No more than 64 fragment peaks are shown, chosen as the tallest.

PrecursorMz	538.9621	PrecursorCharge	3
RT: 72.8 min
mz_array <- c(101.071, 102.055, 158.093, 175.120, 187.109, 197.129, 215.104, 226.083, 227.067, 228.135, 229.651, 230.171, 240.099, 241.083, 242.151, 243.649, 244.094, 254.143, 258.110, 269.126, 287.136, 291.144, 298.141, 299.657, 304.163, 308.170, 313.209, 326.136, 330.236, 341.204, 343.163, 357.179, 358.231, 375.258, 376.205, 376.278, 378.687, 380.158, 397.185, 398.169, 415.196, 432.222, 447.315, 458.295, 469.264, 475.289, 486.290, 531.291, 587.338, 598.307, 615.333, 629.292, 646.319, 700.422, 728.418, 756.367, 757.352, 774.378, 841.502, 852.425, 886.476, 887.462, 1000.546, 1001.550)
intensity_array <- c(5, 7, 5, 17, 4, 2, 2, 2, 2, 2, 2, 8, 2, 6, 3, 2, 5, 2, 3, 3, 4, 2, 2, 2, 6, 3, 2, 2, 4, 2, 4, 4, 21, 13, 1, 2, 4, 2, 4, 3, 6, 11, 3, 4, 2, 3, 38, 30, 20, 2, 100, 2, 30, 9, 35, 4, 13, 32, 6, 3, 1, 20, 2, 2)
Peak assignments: immonium Q at 101.071; immonium E at 102.055; y1-NH3 at 158.093; y1 at 175.120; DV-CO internal at 187.109; DV internal at 215.104; VQ internal at 228.135; intact tag at 230.171; QE-H2O internal at 240.099; LQ internal at 242.151; QD internal at 244.094; QE internal at 258.110; y2-NH3 at 287.136; y2 at 304.163; a1 at 330.236; QDV internal at 343.163; LQD internal at 357.179; b1 at 358.231; y6-H2O++ at 378.687; y3-NH3 at 415.196; y3 at 432.222; a2 at 458.295; b2-NH3 at 469.264; b2 at 486.290; y4 at 531.291; a3 at 587.338; b3-NH3 at 598.307; b3 at 615.333; y5-NH3 at 629.292; y5 at 646.319; a4 at 700.422; b4 at 728.418; y6-H2O at 756.367; y6-NH3 at 757.352; y6 at 774.378; b5 at 841.502; y7 at 887.462; y8 at 1000.546; y8 isotope at 1001.550
Rank 1: (tmt)-QQEILQDVQER (prob. 0.99)
Mods: a TMT 6/10/11-plex tag on the N-terminus
Theoretical neutral mass: 1613.8576 Da
Mass error: +4.3 ppm
Matched intensity: 87%
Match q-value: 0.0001
Protein match: Methyl-accepting chemotaxis sensory transducer (Dhaf_1373, B8G2B1)
Taxon: Desulfitobacterium hafniense
Observed mass: 1613.864 Da

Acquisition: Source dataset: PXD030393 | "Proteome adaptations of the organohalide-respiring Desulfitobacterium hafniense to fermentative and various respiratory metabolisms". The sample was taken from Desulfitobacterium hafniense DCB-2. Recorded for this sample: strain: DCB-2; material: cells; extract: OFF-Gel peptide fraction; fraction: 01. The peptides come from proteins digested with trypsin. Tandem mass spectra were obtained on Orbitrap Fusion Lumos by means of HCD fragmentation.